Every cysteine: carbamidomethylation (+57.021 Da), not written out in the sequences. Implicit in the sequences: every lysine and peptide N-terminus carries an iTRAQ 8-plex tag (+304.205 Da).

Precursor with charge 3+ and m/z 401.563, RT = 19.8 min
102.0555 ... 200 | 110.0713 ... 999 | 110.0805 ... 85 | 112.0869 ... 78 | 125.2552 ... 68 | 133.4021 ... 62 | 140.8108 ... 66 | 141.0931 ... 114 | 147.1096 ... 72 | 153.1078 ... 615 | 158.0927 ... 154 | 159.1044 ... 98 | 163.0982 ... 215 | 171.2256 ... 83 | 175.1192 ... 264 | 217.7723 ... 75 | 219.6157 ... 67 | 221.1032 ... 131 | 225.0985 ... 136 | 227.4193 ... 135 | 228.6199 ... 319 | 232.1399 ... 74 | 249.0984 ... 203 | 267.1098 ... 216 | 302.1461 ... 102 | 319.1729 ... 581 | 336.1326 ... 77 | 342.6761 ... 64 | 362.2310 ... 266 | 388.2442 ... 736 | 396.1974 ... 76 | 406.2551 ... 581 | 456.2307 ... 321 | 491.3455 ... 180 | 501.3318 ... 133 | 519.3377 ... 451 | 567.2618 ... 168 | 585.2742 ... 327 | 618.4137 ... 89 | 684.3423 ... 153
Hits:
1. TLVEHSGR (firm, 99%)
Modified residues: only the fixed ones | Chemical formula: C44[13C]7H87N16[15N]O16 | Theoretical neutral mass: 1201.6722 Da | Backbone bonds with an ion: 7 of 7 | Observed mass: 1201.667 Da | Residues whose order the peaks leave open: none
Annotation:
* 175.1192 = y1
* 232.1399 = y2
* 319.1729 = y3
* 456.2307 = y4
* 228.6199 = y4^2
* 585.2742 = y5
* 684.3423 = y6
* 342.6761 = y6^2
* 406.2551 = b1
* 519.3377 = b2
* 618.4137 = b3
* 158.0927 = y1-NH3
* 302.1461 = y3-NH3
* 219.6157 = y4-H2O^2
* 567.2618 = y5-H2O
* 501.3318 = b2-H2O
* 491.3455 = a2
* 225.0985 = HS internal
* 249.0984 = EH-H2O internal
* 267.1098 = EH internal
* 102.0555 = imm. E
* 110.0713 = imm. H
* 112.0869 = imm. R-NH3

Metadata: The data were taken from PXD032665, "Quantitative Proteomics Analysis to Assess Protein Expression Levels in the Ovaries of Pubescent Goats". The analysed material came from Capra hircus. Ovarian proteins extracted, trypsin digested, iTRAQ labelled and pooled; Easy-nLC 1200 C18 nano-LC (60 min gradient) coupled to Orbitrap Exploris 480, nano-ESI positive, data-dependent acquisition with HCD. Recorded for this sample: strain: Anhui white goat; material: ovary; itraq mix: prepubertal and pubertal ovaries. Protein digestion was performed with trypsin.